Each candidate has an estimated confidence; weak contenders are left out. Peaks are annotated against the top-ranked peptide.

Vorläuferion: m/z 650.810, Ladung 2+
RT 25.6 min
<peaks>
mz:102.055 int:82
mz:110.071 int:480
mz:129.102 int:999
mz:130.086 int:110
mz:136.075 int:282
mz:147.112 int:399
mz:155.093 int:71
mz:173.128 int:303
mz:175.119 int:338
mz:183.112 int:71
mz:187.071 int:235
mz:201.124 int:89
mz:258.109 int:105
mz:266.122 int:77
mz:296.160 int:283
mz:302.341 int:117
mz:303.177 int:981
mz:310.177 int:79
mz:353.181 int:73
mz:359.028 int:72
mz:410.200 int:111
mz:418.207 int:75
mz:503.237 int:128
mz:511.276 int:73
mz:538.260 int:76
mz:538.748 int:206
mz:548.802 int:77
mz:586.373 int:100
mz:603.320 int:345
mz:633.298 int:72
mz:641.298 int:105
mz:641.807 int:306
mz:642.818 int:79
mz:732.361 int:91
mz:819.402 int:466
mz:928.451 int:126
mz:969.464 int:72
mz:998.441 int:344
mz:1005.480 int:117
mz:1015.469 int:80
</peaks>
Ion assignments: Imm-E (102.055); y1 (175.119); int(GE) (187.071); int(AGE) (258.109); b3 (296.160); y2 (303.177); b4 (353.181); y7²⁺ (410.200); y3 (418.207); y9²⁺ (503.237); y10²⁺ (538.748); y5 (603.320); p-H2O²⁺ (641.807); y6 (732.361); b10 (998.441)
Possible peptides:
- [-17.0265]-QLAGESEGKDQR 0.99
Formula: C52H85N17O22
Explained intensity: 45%
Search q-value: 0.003
Order taken from the database: Q1-L2, G8-K9

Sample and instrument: Protease used: trypsin.